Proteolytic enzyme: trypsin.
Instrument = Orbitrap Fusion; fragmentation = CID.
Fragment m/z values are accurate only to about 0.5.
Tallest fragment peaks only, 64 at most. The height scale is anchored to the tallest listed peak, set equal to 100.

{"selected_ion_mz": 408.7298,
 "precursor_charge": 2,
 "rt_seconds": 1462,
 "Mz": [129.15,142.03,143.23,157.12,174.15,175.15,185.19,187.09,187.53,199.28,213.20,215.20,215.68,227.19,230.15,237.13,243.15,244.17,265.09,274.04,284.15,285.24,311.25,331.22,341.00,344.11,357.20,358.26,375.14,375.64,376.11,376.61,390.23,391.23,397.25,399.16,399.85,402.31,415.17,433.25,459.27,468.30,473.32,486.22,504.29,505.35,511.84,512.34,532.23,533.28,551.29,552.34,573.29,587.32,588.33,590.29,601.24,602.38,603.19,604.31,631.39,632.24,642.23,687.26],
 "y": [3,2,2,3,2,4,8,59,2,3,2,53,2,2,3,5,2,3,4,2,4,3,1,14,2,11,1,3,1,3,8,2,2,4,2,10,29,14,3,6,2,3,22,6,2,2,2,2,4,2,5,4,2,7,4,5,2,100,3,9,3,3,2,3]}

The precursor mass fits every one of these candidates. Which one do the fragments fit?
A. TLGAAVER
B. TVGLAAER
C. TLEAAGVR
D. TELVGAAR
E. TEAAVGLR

Answer: C
Looking at matched b and y ions, we get 5 for A, 4 for B, 13 for C, 7 for D and 3 for E.

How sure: 0.99
Assigned peaks: 157.12: y1-18, 175.15: y1, 187.09: a2, 215.20: b2, 331.22: y3, 344.11: b3, 358.26: y7^2, 399.85: parent-18^2, 402.31: y4, 415.17: b4, 468.30: b5-18, 473.32: y5, 486.22: b5, 602.38: y6, 603.19: y6 M+1